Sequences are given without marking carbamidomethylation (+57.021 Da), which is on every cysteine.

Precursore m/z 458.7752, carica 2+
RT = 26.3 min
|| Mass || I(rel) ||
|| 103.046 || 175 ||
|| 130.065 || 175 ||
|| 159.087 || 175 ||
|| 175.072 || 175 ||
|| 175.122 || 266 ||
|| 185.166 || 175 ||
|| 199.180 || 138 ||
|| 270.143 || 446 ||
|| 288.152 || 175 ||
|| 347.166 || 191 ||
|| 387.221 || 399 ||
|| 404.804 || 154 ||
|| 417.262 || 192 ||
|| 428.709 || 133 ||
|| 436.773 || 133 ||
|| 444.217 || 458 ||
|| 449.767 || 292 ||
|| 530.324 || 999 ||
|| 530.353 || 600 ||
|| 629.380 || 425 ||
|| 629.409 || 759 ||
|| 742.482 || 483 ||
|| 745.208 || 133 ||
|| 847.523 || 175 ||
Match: SSLVLELR
Match confidence: 0.99
Runners-up: nothing close
Modified residues: none
Monoisotopic mass: 915.5389 Da
Error: -3.4 ppm
Share of listed intensity explained: 56%
Bond coverage: 5 of 7
Source protein: PB1 domain-containing protein (X801_08552, A0A1S8WML6)
Residues: 94-101
Order not shown by the fragments: E6-L7
Fragment matches:
175.072 b(2)
175.122 y(1)
270.143 b(3)-18
288.152 b(3)
387.221 b(4)
417.262 y(3)
449.767 precursor-18(2+)
530.324 y(4)
629.409 y(5)
742.482 y(6)

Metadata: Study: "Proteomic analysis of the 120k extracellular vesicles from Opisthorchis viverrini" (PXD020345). Organism: Opisthorchis viverrini. The study characterises the proteome of purified 120k extracellular vesicles secreted by adult Opisthorchis viverrini liver flukes. The vesicles were split by sequential extraction into surface peptides released by trypsin shaving, intravesicular cargo proteins and membrane proteins. Cargo and membrane proteins were each run on a gel and cut into five slices. Sample details: material: 120k extracellular vesicles from adult worm excretory/secretory products; medium: RPMI 1640 with 1% glucose; extract: intravesicular cargo proteins (sonication release); fraction: gel slice 2. The enzyme used for digestion was trypsin. The measurements were made on TripleTOF 6600.